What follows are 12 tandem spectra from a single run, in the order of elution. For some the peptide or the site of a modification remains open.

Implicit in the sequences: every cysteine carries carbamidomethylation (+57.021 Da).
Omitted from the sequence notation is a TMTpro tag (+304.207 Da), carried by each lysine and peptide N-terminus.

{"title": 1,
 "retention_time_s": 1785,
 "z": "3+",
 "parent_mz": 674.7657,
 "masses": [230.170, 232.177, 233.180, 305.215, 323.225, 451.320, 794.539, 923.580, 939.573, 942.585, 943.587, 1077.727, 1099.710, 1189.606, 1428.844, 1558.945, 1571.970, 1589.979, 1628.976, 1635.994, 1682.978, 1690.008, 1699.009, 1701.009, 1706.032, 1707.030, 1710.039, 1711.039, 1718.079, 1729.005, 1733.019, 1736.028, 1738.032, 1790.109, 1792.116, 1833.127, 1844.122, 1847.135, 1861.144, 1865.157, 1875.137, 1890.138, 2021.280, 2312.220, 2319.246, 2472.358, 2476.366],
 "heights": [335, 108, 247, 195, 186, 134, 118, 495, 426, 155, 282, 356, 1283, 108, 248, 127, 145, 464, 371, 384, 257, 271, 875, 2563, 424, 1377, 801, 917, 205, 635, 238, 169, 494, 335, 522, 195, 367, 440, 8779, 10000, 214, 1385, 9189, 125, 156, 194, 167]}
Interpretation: GKEEKSK
Confidence: 0.30
Also possible: GKEPPKK with a sodium ion in place of a proton (+21.982 Da); the site is not settled, 0.10
Annotation (first sequence): 1099.710 -> y4, 923.580 -> b3, 305.215 -> tag ion, 1571.970 -> b6, 451.320 -> y1, 794.539 -> b2

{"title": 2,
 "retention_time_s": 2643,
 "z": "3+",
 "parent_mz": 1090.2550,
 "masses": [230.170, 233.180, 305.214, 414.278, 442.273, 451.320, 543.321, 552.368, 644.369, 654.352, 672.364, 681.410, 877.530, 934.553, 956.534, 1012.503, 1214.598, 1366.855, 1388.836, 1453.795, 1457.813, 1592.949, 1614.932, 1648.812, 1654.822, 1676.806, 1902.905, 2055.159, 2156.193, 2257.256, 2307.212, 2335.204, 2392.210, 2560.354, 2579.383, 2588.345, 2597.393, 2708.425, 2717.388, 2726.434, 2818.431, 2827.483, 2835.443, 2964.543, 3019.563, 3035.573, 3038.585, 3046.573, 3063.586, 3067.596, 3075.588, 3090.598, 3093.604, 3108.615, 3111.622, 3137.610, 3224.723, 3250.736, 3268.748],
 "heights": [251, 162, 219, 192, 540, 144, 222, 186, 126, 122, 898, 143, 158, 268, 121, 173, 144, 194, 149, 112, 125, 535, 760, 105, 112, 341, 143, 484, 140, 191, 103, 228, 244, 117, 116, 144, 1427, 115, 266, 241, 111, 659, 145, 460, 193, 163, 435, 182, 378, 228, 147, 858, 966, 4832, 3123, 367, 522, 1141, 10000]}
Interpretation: HTEPNETTPLTEPEKGPVETK + a sodium ion in place of a proton (+21.982 Da) (site open)
Confidence: 0.90
Also possible: nothing close
Protein's organism: Rattus norvegicus
Annotation: 3268.748 -> prec, 2597.393 -> y18, 672.364 -> b3, 2827.483 -> y20, 442.273 -> b1, 1592.949 -> y9, 2055.159 -> y13, 1676.806 -> b12, 934.553 -> y6, 2717.388 -> b19, 2392.210 -> b16, 2726.434 -> y19, 2335.204 -> b15, 543.321 -> b2, 305.214 -> tag ion, 1366.855 -> y7, 414.278 -> a1, 2257.256 -> y15, 552.368 -> y2, 1012.503 -> b6, 877.530 -> y5, 1214.598 -> b8, 2588.345 -> b18, 451.320 -> y1, 1902.905 -> b14, 681.410 -> y3, 2156.193 -> y14, 644.369 -> a3, 654.352 -> b3-H2O, 2560.354 -> a18, 2579.383 -> y18-H2O, 2708.425 -> y19-H2O, 2818.431 -> b20, 1648.812 -> a12, 2307.212 -> a15

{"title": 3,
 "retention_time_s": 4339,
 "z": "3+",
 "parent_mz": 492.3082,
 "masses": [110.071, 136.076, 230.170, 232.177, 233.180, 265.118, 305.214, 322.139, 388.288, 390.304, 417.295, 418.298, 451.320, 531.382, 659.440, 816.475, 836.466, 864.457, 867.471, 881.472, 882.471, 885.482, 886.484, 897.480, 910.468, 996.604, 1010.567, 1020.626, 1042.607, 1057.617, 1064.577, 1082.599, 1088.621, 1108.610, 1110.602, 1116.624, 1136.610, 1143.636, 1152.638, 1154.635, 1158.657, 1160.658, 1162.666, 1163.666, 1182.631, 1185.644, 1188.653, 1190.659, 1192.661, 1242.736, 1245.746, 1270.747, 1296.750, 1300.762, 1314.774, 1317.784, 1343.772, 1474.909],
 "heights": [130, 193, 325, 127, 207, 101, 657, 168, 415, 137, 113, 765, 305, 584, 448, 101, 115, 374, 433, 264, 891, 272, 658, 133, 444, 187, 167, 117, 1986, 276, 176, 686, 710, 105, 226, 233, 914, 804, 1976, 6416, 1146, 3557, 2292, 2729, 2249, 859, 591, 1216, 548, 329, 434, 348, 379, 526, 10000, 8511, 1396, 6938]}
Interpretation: no reliable match

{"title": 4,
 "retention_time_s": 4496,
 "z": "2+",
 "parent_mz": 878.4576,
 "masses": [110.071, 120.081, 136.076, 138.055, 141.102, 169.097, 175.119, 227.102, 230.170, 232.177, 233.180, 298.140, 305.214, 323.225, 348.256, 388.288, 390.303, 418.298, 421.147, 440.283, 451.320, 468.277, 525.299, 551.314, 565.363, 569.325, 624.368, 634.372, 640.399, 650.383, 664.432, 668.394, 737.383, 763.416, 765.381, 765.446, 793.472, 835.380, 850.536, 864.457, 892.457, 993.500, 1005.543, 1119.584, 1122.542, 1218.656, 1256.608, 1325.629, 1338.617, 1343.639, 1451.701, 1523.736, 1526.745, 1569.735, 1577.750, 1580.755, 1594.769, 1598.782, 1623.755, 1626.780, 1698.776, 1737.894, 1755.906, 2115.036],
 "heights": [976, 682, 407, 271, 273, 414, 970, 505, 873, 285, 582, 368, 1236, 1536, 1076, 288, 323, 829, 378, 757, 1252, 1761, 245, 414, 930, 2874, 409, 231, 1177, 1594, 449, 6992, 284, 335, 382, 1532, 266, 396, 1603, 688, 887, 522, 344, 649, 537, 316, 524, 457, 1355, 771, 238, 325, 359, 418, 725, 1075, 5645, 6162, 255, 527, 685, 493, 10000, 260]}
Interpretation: LSEEELNVFSER
Confidence: 0.90
Also possible: nothing close
Formula: C70[13C]7H123N17[15N]2O27; Precursor error: -0.3 ppm; Explained intensity: 28%; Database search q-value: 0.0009; Protein's organism: Rattus norvegicus
Annotation: 1755.906 -> prec, 1338.617 -> y11, 305.214 -> tag ion, 175.119 -> y1, 892.457 -> b5, 418.298 -> b1, 864.457 -> y7, 120.081 -> imm(F), 1119.584 -> b7, 1122.542 -> y9, 993.500 -> y8, 1005.543 -> b6, 763.416 -> b4, 390.303 -> a1, 1218.656 -> b8, 634.372 -> b3

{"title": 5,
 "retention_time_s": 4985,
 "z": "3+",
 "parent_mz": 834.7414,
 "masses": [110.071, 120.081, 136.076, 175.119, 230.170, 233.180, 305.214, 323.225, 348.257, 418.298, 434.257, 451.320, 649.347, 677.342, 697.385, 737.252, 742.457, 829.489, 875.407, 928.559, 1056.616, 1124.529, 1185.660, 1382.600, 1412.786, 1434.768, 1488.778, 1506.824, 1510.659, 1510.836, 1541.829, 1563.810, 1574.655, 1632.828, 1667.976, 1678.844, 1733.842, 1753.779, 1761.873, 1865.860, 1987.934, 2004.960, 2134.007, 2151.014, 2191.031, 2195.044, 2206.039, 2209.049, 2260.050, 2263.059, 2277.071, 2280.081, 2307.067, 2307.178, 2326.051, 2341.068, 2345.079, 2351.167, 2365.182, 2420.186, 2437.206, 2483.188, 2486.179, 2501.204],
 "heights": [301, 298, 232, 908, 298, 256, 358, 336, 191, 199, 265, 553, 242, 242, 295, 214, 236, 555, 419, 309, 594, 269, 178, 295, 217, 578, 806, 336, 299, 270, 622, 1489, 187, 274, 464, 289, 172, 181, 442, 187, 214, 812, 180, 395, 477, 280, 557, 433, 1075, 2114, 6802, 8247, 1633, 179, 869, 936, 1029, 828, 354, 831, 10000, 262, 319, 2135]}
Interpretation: ENEM[+15.9949]DENLEQVSGIIGNLR + a sodium ion in place of a proton (+21.982 Da) (site open)
Confidence: 0.40
Also possible: nothing close
Annotation: 1563.810 -> y14, 175.119 -> y1, 2004.960 -> y18-CH4SO, 1056.616 -> y10, 829.489 -> y8, 1761.873 -> y16-CH4SO, 875.407 -> b5-CH4SO, 2151.014 -> b17-CH4SO, 305.214 -> tag ion, 928.559 -> y9, 1510.659 -> b10-CH4SO, 1382.600 -> b9-CH4SO, 1678.844 -> y15, 434.257 -> b1, 649.347 -> a3, 677.342 -> b3, 742.457 -> y7, 1412.786 -> y13, 1574.655 -> b10, 1753.779 -> b13-CH4SO, 1185.660 -> y11

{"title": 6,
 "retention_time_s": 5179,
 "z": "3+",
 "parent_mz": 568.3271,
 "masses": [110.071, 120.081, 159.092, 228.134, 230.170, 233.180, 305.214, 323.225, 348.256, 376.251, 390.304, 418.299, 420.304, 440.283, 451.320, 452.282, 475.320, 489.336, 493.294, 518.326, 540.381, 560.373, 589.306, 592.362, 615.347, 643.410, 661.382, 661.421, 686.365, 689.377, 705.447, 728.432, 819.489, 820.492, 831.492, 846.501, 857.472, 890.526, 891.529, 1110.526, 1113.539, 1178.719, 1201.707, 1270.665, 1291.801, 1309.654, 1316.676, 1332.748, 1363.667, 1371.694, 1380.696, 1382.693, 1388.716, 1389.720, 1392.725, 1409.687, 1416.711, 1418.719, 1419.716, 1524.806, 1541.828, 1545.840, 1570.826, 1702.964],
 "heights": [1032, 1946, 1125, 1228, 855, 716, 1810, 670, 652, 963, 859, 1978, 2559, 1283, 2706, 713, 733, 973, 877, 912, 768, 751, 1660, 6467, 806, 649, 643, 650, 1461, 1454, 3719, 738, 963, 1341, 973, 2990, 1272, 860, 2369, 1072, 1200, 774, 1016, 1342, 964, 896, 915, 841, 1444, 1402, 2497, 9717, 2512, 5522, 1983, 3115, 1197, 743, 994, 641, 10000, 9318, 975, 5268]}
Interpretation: unidentified

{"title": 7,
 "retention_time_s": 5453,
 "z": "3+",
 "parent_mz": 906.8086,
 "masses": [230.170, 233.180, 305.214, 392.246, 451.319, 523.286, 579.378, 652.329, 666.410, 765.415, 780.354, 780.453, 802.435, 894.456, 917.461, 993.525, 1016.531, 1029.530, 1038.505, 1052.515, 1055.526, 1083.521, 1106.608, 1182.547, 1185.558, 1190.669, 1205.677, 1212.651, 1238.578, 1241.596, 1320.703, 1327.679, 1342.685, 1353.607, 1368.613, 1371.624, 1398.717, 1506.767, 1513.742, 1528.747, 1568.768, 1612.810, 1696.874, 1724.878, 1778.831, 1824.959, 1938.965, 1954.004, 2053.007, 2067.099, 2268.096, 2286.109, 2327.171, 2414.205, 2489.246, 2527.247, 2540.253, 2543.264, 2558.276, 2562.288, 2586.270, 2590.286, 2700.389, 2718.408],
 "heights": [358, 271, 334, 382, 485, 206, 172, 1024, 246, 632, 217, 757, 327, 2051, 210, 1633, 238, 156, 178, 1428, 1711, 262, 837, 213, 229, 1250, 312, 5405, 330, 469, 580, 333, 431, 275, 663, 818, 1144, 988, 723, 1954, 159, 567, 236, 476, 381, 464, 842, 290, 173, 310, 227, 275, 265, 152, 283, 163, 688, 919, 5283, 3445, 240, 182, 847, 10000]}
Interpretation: SMEIEVLVDADPVVDNSQK with a sodium ion in place of a proton (+21.982 Da); the site is not settled
Confidence: 0.90
Also possible: nothing close
Protein's organism: Rattus norvegicus
Annotation: 2718.408 -> prec, 894.456 -> b5, 1528.747 -> b11, 993.525 -> b6, 1190.669 -> y8, 1398.717 -> y10, 652.329 -> b3, 1938.965 -> b15, 1106.608 -> b7, 780.453 -> y4, 1513.742 -> y11, 765.415 -> b4, 1320.703 -> b9, 1612.810 -> y12, 451.319 -> y1, 1724.878 -> b13, 1824.959 -> y14, 392.246 -> b1, 305.214 -> tag ion, 1327.679 -> y9, 1205.677 -> b8, 2067.099 -> y16, 1954.004 -> y15, 2327.171 -> y18, 666.410 -> y3, 1696.874 -> a13, 2268.096 -> b18, 523.286 -> b2, 2053.007 -> b16, 579.378 -> y2

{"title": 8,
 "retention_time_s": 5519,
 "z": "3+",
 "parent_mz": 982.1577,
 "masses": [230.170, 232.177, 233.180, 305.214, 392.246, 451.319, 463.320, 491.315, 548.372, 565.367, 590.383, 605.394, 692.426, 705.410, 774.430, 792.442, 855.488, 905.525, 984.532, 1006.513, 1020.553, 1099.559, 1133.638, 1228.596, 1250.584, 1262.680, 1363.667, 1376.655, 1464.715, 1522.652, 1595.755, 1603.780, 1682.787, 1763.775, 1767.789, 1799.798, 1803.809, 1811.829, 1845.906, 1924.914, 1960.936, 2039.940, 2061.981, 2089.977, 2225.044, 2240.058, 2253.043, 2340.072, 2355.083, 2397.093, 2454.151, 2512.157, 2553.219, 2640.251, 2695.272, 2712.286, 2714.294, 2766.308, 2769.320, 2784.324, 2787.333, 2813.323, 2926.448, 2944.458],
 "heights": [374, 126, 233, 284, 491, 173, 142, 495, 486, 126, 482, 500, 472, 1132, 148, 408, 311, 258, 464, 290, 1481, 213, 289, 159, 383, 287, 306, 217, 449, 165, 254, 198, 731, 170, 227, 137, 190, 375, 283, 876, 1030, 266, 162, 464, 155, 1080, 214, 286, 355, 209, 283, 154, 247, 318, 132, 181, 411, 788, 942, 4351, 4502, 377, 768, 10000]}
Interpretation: SVVDSLDIESMTIEDEYSGPK plus a sodium ion in place of a proton (+21.982 Da), site not determined
Confidence: 0.90
Also possible: nothing close
Annotation: 2944.458 -> prec, 1020.553 -> b7, 705.410 -> b4, 2240.058 -> y17, 1960.936 -> b15, 1924.914 -> y14, 1682.787 -> y12, 605.394 -> y3, 491.315 -> b2, 392.246 -> b1, 548.372 -> y2, 590.383 -> b3, 692.426 -> y4, 2089.977 -> b16, 984.532 -> y6, 1464.715 -> y10, 792.442 -> b5, 1250.584 -> y8, 1811.829 -> y13, 2355.083 -> y18, 855.488 -> y5, 1363.667 -> y9, 1133.638 -> b8, 1262.680 -> b9, 2340.072 -> b18, 305.214 -> tag ion, 2454.151 -> y19, 1845.906 -> b14, 2039.940 -> y15, 905.525 -> b6, 1595.755 -> y11, 2553.219 -> y20, 2253.043 -> b17, 1099.559 -> y7, 2397.093 -> b19, 451.319 -> y1, 2061.981 -> a16, 2225.044 -> a17, 774.430 -> b5-H2O, 463.320 -> a2

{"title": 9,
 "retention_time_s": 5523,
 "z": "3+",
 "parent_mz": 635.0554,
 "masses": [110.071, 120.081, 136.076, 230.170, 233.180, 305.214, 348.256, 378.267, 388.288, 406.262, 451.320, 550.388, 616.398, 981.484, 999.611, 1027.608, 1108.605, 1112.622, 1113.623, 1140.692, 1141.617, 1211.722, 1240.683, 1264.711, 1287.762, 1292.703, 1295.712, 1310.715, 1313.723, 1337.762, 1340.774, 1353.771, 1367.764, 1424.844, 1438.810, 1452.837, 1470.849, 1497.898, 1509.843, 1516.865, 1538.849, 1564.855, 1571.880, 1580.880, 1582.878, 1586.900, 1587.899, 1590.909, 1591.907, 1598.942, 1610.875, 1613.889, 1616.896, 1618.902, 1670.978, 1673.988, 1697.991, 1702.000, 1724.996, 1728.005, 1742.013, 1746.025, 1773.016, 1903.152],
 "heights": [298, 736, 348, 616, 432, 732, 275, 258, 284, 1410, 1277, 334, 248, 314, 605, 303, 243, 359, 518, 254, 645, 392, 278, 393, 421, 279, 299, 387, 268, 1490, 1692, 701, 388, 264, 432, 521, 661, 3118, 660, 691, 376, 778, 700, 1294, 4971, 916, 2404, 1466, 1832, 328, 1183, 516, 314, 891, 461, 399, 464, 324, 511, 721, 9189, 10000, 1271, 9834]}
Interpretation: TPIFLNEVLVK + a sodium ion in place of a proton (+21.982 Da) (site open)
Confidence: 0.40
Also possible: nothing close
Annotation: 1903.152 -> prec, 1497.898 -> y10, 406.262 -> b1, 451.320 -> y1, 120.081 -> imm(F), 305.214 -> tag ion, 1353.771 -> b9, 1141.617 -> b7, 1452.837 -> b10, 1113.623 -> a7, 1287.762 -> y8, 550.388 -> y2, 1027.608 -> y6, 1240.683 -> b8, 1424.844 -> a10, 378.267 -> a1, 1140.692 -> y7, 616.398 -> b3

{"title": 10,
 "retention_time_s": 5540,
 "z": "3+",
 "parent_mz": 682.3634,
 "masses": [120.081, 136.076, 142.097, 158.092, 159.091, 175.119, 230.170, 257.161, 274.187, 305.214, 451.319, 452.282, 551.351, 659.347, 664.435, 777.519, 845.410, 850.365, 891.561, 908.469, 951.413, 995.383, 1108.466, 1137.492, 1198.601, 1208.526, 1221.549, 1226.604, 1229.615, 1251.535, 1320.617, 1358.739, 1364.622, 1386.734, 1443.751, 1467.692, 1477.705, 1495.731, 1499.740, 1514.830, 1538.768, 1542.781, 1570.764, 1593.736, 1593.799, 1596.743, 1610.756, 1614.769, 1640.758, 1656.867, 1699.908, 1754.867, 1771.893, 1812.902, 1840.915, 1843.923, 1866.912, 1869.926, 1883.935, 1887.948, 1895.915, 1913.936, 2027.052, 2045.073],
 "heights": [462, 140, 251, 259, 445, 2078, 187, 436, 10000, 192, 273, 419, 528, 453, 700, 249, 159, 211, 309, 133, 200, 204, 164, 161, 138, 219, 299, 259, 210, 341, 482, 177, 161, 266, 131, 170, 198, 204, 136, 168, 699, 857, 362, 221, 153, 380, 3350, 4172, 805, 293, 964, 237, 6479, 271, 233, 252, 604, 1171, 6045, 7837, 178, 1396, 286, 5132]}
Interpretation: FVLINWTGEGVNDVR, carrying a sodium ion in place of a proton (+21.982 Da) at an undetermined site
Confidence: 0.90
Also possible: nothing close
Protein's organism: Rattus norvegicus
Annotation: 274.187 -> y2, 1771.893 -> b13, 2045.073 -> prec, 175.119 -> y1, 664.435 -> b3, 551.351 -> b2, 120.081 -> imm(F), 659.347 -> y6, 159.091 -> imm(W), 257.161 -> y2-NH3, 452.282 -> b1, 1251.535 -> y11-NH3, 891.561 -> b5, 1656.867 -> b12, 1386.734 -> b9, 158.092 -> y1-NH3, 777.519 -> b4, 1754.867 -> b13-NH3, 850.365 -> y8-NH3, 951.413 -> y9-NH3, 1477.705 -> y13-NH3, 305.214 -> tag ion, 1358.739 -> a9, 1137.492 -> y10-NH3, 1364.622 -> y12-NH3, 1593.799 -> y14, 1443.751 -> b10

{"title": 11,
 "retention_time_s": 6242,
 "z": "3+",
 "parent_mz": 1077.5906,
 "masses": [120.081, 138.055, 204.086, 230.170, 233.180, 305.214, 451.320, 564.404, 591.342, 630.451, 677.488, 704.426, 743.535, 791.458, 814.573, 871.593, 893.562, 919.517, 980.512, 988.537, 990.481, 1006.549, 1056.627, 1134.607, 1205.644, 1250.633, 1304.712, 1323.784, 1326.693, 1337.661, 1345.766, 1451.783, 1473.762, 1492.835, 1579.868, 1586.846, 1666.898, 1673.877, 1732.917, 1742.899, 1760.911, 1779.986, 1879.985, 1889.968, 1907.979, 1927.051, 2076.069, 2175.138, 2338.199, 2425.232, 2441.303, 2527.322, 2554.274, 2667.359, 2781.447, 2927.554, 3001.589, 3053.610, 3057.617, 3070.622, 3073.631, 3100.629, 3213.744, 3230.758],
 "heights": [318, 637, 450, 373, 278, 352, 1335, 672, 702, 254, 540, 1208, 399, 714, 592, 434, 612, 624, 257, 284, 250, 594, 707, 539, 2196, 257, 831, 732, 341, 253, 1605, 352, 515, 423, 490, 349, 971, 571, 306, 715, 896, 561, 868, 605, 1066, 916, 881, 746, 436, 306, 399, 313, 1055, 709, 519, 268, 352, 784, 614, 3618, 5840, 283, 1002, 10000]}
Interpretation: no reliable match

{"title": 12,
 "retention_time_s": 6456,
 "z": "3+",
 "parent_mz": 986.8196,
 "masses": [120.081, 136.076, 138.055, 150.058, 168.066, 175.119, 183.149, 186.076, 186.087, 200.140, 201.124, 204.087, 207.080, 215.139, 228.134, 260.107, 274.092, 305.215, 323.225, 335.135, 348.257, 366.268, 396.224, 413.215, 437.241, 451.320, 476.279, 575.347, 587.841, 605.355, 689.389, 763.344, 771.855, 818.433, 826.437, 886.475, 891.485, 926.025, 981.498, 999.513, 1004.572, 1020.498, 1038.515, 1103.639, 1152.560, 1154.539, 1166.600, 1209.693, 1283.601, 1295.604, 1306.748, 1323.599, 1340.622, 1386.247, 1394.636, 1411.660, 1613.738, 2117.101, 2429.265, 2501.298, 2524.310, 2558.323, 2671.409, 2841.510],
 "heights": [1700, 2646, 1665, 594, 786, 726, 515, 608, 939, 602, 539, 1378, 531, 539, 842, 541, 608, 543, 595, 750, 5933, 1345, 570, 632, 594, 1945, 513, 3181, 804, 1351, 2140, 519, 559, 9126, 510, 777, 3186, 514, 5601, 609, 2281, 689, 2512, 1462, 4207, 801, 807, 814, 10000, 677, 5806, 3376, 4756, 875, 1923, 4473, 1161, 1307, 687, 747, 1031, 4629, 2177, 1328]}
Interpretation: GGGVNEYGNMGAMAVTLAQTLGQNLGM
Confidence: 0.99
Also possible: nothing close
Formula: C118[13C]7H205N33[15N]2O41S3; Precursor error: -0.0 ppm; Explained intensity: 54%; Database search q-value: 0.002; Protein's organism: Rattus norvegicus
Annotation: 1283.601 -> b10, 818.433 -> b6, 981.498 -> b7, 1340.622 -> b11, 1411.660 -> b12, 1152.560 -> b9, 1323.599 -> b11-NH3, 575.347 -> b4, 136.076 -> imm(Y), 1038.515 -> b8, 689.389 -> b5, 1394.636 -> b12-NH3, 1613.738 -> b14, 186.087 -> GQ internal, 228.134 -> NL internal, 335.135 -> YGN internal, 1020.498 -> b8-H2O, 413.215 -> LGQN internal, 200.140 -> NL-CO internal, 150.058 -> y1, 305.215 -> tag ion, 260.107 -> MGA internal, 201.124 -> VT internal, 215.139 -> TL internal, 207.080 -> y2, 476.279 -> b3

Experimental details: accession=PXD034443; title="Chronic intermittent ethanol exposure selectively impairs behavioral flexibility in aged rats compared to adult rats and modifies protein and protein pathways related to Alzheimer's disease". Material from Rattus norvegicus was analysed. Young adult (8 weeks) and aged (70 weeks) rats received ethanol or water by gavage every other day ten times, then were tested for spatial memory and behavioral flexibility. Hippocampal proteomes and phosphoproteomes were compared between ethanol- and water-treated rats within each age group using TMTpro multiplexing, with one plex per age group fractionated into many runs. Conditions of this sample: material: hippocampus; time: aged (70 weeks old at start); tmt mix: ethanol gavage and water gavage rats; fraction: 16. Enzyme: trypsin. The mass spectrometer used for acquisition was Q Exactive HF.